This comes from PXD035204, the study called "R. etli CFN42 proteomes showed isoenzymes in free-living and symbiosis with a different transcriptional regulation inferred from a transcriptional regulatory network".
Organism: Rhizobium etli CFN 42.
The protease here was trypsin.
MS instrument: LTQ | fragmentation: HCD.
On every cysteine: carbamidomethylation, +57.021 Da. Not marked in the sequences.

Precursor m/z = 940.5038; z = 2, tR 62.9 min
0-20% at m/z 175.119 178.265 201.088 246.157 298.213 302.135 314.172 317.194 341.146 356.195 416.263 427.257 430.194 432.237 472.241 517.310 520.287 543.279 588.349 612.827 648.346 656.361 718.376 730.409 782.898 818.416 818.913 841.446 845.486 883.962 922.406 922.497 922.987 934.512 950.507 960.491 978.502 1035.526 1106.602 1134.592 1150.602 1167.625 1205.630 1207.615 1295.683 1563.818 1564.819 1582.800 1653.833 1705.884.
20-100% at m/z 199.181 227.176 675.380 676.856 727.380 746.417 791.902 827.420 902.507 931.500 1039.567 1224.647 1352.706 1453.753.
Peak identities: 175.119 y1, 199.181 a2, 201.088 AE internal, 227.176 b2, 246.157 y2, 298.213 b3, 302.135 AET internal, 314.172 IAE internal, 317.194 y3, 416.263 y4, 427.257 b4, 517.310 y5, 520.287 y11++, 588.349 y6, 612.827 y13++, 648.346 y14++, 656.361 b7, 675.380 y7, 676.856 y15++, 718.376 y16-H2O++, 727.380 y16++, 746.417 y8, 782.898 y17-H2O++, 791.902 y17++, 818.416 y18-H2O++, 818.913 y18-NH3++, 827.420 y18++, 841.446 b9, 845.486 y9, 883.962 y19++, 902.507 y10, 931.500 precursor-H2O++, 950.507 a10, 960.491 b10-H2O, 978.502 b10, 1035.526 b11, 1039.567 y11, 1106.602 a12, 1134.592 b12, 1150.602 y12-NH3, 1167.625 y12, 1205.630 b13, 1207.615 y13-NH3, 1224.647 y13, 1295.683 y14, 1352.706 y15, 1453.753 y16, 1563.818 b17, 1564.819 b17 isotope, 1582.800 y17, 1653.833 y18, 1705.884 b19
Sequence: IIAETGAGQHGVASATVAAR - 99%
PTMs: none; Elemental formula: C79H134N26O27; Monoisotopic mass: 1878.9912 Da; Precursor error: +1.0 ppm; Bonds covered: 19 of 19; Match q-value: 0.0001; Organism: Rhizobium etli; Observed mass: 1878.993 Da